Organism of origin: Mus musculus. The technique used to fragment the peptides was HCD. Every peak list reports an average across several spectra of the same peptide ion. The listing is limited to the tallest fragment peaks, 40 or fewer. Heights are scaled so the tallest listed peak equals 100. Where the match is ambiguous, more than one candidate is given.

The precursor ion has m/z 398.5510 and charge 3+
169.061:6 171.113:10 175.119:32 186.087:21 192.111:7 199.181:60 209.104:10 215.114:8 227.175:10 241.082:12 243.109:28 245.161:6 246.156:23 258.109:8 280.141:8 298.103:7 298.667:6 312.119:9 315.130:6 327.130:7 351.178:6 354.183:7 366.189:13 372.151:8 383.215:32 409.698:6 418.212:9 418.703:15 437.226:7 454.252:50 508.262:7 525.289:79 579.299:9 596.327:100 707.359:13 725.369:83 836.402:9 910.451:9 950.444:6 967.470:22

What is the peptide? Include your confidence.
ILGGQEAAAHAR
Assignment confidence: 0.99

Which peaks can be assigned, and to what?
LG internal	171.113
y1	175.119
GQ internal	186.087
y3++	192.111
a2	199.181
AH internal	209.104
b2	227.175
GGQ internal	243.109
y2	246.156
QE internal	258.109
AAH internal	280.141
y6++	298.667
GQE internal	315.130
AAAH internal	351.178
y7-H2O++	354.183
y3-NH3	366.189
GGQE internal	372.151
y3	383.215
y8-H2O++	418.212
y8-NH3++	418.703
y4-NH3	437.226
y4	454.252
y5-NH3	508.262
y5	525.289
y6-NH3	579.299
y6	596.327
y7-H2O	707.359
y7	725.369
y8-NH3	836.402
y9	910.451
y10-NH3	950.444
y10	967.470

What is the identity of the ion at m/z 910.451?
The identity of the m/z 910.451 peak is y9: the last 9 residues (GQEAAAHAR), charge 1+.